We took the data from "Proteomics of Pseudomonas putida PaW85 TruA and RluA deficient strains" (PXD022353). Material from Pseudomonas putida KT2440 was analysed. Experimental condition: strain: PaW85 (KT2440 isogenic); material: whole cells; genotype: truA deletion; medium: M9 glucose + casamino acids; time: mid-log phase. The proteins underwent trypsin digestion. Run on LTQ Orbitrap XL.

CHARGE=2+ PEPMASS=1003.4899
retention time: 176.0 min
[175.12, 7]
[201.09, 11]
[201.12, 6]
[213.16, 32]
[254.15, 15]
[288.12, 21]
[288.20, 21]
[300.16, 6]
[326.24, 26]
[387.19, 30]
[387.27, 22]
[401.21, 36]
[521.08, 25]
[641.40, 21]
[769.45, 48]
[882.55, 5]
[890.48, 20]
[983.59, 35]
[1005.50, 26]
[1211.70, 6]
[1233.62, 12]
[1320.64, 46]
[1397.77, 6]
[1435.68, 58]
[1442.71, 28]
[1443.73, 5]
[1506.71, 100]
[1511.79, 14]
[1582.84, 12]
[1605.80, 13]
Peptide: LSAEVADSDLDNM(ox)LEVLR (99%)
Formula: C83H140N22O33S
Monoisotopic mass: 2004.9674 Da
Precursor mass error: -1.1 ppm
Explained intensity: 71%
Backbone bonds with an ion: 11 of 17
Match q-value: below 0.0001
From protein: Trigger factor (tig, Q88KJ1)
Position in protein: 128-145
Measured neutral mass: 2004.965 Da
Residues whose order the peaks leave open: L1-S2, A3-E4, D9-L10, N12-E15
Interpreted peaks:
175.12,y1
201.09,internal AE
201.12,b2
213.16,internal VL
254.15,b3-H2O
288.12,internal SAE
288.20,y2
300.16,internal AEV
387.19,internal SAEV
387.27,y3
401.21,b4
890.48,y7
1005.50,y8
1233.62,y10
1320.64,y11
1435.68,y12
1442.71,y13-CH4SO
1506.71,y13
1605.80,y14